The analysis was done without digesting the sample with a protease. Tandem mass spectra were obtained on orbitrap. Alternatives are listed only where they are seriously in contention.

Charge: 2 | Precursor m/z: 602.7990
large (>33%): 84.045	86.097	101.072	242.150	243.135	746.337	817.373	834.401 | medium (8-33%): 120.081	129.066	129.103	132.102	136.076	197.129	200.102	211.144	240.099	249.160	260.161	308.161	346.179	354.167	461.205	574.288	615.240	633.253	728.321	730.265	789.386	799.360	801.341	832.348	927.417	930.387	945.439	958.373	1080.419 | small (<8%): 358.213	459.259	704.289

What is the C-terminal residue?
L/I (leucine or isoleucine).

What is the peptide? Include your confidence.
LPFTDGDAQQL (99%)

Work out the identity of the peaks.
84.045 is Q-NH3 immonium | 86.097 is L/I immonium | 101.072 is Q immonium | 120.081 is F immonium | 132.102 is y1 | 200.102 is internal AQ | 211.144 is b2 | 242.150 is y2-H2O | 243.135 is y2-NH3 | 260.161 is y2 | 346.179 is internal PFT | 358.213 is b3 | 459.259 is b4 | 461.205 is internal PFTD | 574.288 is b5 | 633.253 is internal PFTDGD | 728.321 is b7-H2O | 746.337 is b7 | 799.360 is b8-H2O | 817.373 is b8 | 927.417 is b9-H2O | 945.439 is b9

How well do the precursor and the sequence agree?
Against the calculated m/z of 602.7959, the error is +5.2 ppm.